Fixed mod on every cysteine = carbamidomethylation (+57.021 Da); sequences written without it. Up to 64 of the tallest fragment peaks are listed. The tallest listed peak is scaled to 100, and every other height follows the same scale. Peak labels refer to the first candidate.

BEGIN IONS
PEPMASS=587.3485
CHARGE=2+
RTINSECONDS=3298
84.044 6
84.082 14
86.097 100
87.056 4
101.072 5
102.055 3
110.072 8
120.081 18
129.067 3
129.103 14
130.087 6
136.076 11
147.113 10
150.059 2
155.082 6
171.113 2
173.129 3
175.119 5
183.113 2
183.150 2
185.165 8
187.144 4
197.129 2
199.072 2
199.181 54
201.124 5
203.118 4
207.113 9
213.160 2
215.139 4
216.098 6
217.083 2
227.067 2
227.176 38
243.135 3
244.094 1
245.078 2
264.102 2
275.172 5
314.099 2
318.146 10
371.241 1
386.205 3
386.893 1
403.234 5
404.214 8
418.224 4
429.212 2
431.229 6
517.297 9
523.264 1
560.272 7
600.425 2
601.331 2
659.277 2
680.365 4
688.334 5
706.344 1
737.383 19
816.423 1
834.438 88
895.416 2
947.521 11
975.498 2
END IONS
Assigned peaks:
86.097 immonium L/I
834.438 y8
199.181 a2
227.176 b2
737.383 y7
129.103 y1-H2O
84.082 immonium K-NH3
947.521 y9
136.076 immonium Y
318.146 int. PGY
147.113 y1
517.297 y5
404.214 y4
560.272 int. PGYLE
130.087 y1-NH3
431.229 int. LPGY
84.044 immonium E-H2O
155.082 int. PG
101.072 int. GA-CO
275.172 y3
201.124 y2-NH3
680.365 y6
215.139 int. LE-CO
243.135 int. LE
129.067 int. GA
102.055 immonium E
386.205 y4-H2O
816.423 y8-H2O
Suggested sequence: IILPGYLEGAK (confident)
Molecular formula: C56H92N12O15 | Matched intensity: 78% | Backbone bonds with an ion: 8 of 10 | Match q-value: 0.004 | Cleavage: one end was not made by the enzyme

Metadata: Sample conditions: organism: Treponema phagedenis; material: cell pellet. The peptides result from digestion with trypsin. Tandem mass spectra were obtained on Q Exactive.